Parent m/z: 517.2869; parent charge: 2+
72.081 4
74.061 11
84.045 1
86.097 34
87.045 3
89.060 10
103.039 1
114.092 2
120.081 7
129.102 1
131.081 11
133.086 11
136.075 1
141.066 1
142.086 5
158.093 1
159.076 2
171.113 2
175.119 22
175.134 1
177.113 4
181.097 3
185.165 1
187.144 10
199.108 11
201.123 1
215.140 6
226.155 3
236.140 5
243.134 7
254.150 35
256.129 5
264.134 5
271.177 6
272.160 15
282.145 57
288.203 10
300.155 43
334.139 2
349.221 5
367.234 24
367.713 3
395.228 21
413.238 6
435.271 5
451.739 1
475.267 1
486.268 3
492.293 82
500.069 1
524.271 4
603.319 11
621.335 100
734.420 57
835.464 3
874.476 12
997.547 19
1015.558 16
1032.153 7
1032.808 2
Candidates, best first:
- [Formyl]-LGTLEGFIR [0.90]
Theoretical neutral mass: 1032.5604 Da
Precursor mass error: -1.1 ppm
Matched intensity: 77%
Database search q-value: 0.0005
Precursor neutral mass: 1032.559 Da
Order not fixed by the main ion series: none
Fragment matches: 74.061 = imm. T, 84.045 = imm. E-18, 86.097 = imm. L/I, 114.092 = a1, 120.081 = imm. F, 131.081 = int(GT-28), 141.066 = int(GT-18), 142.086 = b1, 158.093 = y1-17, 159.076 = int(GT), 171.113 = a2, 175.119 = y1, 181.097 = b2-18, 187.144 = int(TL-28), 199.108 = b2, 215.140 = int(TL), 243.134 = int(LE), 271.177 = y2-17, 272.160 = a3, 282.145 = b3-18, 288.203 = y2, 300.155 = b3, 334.139 = int(EGF), 367.713 = y6^2, 395.228 = b4-18, 413.238 = b4, 435.271 = y3, 475.267 = y4-17, 492.293 = y4, 524.271 = b5-18, 603.319 = y5-18, 621.335 = y5, 734.420 = y6, 835.464 = y7, 874.476 = y8-18

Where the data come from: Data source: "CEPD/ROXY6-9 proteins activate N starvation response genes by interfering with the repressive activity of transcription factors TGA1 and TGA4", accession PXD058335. Derived from Arabidopsis thaliana. Sample conditions: strain: Col-0; material: root; treatment: biotin 150 µM, 1 h; extract: streptavidin pull-down of biotinylated proteins. Peptides were generated by digestion with trypsin. The measurements were made on Q Exactive HF. Fragment m/z values are singly charged equivalents where a charge could be assigned, and as recorded otherwise.